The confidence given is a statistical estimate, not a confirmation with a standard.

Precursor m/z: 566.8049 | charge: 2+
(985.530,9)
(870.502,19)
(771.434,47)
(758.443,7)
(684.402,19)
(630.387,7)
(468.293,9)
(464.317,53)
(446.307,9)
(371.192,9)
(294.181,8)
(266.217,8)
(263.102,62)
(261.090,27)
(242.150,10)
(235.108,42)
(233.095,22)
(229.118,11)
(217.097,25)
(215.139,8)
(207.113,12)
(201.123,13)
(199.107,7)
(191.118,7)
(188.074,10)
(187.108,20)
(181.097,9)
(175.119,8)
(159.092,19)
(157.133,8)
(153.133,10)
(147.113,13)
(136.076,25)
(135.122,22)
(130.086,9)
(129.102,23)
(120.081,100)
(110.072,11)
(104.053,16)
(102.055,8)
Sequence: FDVSGYPTIK(+6)
ID confidence: low
Also possible: FDVSGYPTLK(+6) (low)
Fragment annotation for the first candidate: imm F (120.081) | b2 (263.102) | y4 (464.317) | y7 (771.434) | a2 (235.108) | imm Y (136.076) | y1-H2O (135.122) | VS internal (187.108) | y8 (870.502) | y6 (684.402) | y1 (153.133) | y4-H2O (446.307) | PT-H2O internal (181.097) | y9 (985.530) | TI internal (215.139) | y2 (266.217) | PT internal (199.107)

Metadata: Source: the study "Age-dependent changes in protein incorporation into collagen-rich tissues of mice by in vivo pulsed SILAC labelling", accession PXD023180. The sample under study is from Mus musculus. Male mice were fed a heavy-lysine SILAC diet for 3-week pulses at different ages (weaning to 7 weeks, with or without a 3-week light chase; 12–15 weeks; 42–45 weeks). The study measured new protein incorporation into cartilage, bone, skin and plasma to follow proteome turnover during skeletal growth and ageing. The sample: treatment: pulsed SILAC heavy lysine diet. Digestion was done with trypsin. Fragmented by HCD.